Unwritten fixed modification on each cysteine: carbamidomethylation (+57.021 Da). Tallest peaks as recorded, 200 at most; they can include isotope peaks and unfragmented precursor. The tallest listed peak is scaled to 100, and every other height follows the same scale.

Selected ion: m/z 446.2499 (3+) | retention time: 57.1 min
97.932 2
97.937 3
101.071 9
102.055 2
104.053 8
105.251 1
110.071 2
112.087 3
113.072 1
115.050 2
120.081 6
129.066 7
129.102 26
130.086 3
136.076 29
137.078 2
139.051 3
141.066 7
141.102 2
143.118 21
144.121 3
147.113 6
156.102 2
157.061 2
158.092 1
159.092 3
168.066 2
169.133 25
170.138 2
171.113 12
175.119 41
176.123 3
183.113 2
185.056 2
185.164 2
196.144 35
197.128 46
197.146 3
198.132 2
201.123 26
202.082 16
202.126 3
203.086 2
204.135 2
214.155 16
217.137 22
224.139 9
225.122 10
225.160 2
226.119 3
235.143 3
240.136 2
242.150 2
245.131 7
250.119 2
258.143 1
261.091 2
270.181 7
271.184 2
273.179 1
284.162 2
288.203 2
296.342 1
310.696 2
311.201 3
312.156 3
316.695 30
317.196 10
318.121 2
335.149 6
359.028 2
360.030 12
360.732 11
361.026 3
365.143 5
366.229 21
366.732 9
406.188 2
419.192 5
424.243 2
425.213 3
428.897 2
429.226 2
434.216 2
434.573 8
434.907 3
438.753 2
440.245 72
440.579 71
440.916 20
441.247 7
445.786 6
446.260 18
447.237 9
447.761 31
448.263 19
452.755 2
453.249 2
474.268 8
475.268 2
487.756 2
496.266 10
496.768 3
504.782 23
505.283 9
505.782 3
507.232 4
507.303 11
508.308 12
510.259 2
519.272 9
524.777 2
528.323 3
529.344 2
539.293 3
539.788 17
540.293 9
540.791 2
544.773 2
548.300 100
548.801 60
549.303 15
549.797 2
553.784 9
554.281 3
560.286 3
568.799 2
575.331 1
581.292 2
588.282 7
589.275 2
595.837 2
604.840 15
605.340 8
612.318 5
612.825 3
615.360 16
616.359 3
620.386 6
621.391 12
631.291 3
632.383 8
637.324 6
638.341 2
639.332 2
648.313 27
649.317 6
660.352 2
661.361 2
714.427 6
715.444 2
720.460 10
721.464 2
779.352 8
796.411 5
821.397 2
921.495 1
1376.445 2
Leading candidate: QLSNYVSTLRR
Probability: 0.99
Close rivals: nothing close
Elemental formula: C57H97N19O18; Calculated monoisotopic mass: 1335.7259 Da; Error: +1.5 ppm; Share of listed intensity explained: 54%; Bonds covered: 7 of 10; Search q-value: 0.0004; Measured neutral mass: 1335.728 Da; Order not fixed by the main ion series: N4-Y5, T8-R10
Interpreted peaks: y1 (175.119), y4++ (273.179), y5 (632.383), y5++ (316.695), y6++ (366.229), y8++ (504.782), y9++ (548.300), y10++ (604.840), b2 (242.150), y1-NH3 (158.092), y4-NH3 (528.323), y5-NH3 (615.360), y6-NH3 (714.427), y7-H2O++ (438.753), y8-NH3++ (496.266), y9-H2O++ (539.293), y9-NH3++ (539.788), y10-H2O++ (595.837), b2-H2O (224.139), b2-NH3 (225.122), b3-NH3 (312.156), b4-H2O (425.213), b5-H2O (588.282), a1 (101.071), a2 (214.155), p-H2O+++ (440.245), internal LS-H2O (183.113), internal LS (201.123), internal SN (202.082), internal SNY (365.143), R-NH3 immonium (112.087), Y immonium (136.076), Y immonium iso1 (137.078), y1 iso1 (176.123), internal LS iso1 (202.126), internal SN iso1 (203.086), y5++ iso1 (317.196), y6++ iso1 (366.732), p-H2O+++ iso1 (440.579), p-H2O+++ iso2 (440.916), p-H2O+++ iso3 (441.247), y8-NH3++ iso1 (496.768), y8++ iso1 (505.283), y8++ iso2 (505.782), y9-NH3++ iso1 (540.293), y9-NH3++ iso2 (540.791), y9++ iso1 (548.801), y9++ iso2 (549.303), y10++ iso1 (605.340), y5-NH3 iso1 (616.359)

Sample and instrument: The biological material was derived from Nematostella vectensis. Cleaved with trypsin. Acquisition: HCD on Q Exactive.